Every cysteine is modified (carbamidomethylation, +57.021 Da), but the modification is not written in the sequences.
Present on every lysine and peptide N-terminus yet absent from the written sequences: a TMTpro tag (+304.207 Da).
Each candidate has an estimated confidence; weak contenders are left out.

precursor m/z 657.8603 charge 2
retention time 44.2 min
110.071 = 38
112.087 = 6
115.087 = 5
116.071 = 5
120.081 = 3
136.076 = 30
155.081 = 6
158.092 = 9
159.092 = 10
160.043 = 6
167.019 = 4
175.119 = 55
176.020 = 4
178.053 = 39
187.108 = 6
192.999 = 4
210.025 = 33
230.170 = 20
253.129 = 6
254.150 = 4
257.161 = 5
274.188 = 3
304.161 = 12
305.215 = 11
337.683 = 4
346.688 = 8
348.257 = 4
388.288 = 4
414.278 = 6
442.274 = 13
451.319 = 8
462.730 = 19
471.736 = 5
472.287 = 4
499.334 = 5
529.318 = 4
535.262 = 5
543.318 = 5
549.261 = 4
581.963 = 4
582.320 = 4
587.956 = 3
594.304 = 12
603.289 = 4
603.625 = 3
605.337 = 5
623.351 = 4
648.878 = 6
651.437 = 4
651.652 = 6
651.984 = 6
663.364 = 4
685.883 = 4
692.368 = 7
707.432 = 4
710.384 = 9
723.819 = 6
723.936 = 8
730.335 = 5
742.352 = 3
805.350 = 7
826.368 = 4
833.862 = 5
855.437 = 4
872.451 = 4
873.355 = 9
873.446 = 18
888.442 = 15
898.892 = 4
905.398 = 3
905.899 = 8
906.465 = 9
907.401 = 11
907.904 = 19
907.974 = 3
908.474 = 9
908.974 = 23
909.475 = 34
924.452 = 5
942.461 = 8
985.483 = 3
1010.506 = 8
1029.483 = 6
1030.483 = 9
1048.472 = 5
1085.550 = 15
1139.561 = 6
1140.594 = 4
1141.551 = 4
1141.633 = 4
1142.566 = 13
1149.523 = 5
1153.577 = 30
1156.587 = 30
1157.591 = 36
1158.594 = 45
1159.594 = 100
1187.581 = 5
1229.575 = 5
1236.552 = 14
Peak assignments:
ion	m/z
y1 +R	175.119
y2 +V	274.188
y5 +YSV	623.351
y6 +S	710.384
y7 +Y	873.446
b1 +H	442.274
b2 +Y	605.337
b3 +S	692.368
b4 +Y	855.437
b5 +S	942.461
b5++	471.736
b7 +VV	1140.594
y1-NH3	158.092
y2-NH3	257.161
y6-H2O++	346.688
b5-H2O	924.452
b5-H2O++	462.730
a1	414.278
Imm-H	110.071
Imm-R-NH3	112.087
Imm-Y	136.076
tag ion	305.215
Best candidate: HYSYSVVR
How sure: almost certain, 99%
Mods: only the fixed ones
Precursor error: +0.6 ppm
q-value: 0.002
Specificity: one end was not made by the enzyme
Stretches of unproven order: none

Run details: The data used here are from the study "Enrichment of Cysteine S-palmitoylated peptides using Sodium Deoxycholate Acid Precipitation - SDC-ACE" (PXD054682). The study's record names Acyrthosiphon pisum and Mus musculus. The study introduces SDC-ACE, an enrichment method for S-palmitoylated peptides based on their co-precipitation with sodium deoxycholate under acidic conditions. It is applied to mouse brain, to six mouse tissues compared by TMTpro labelling, and to brains of diabetic db/db mice versus wild type. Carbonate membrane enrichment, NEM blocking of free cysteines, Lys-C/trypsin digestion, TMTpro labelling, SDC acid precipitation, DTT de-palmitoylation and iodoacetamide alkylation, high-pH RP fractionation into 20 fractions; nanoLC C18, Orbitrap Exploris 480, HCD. Proteolysis: trypsin. MS2 fragmentation method: HCD.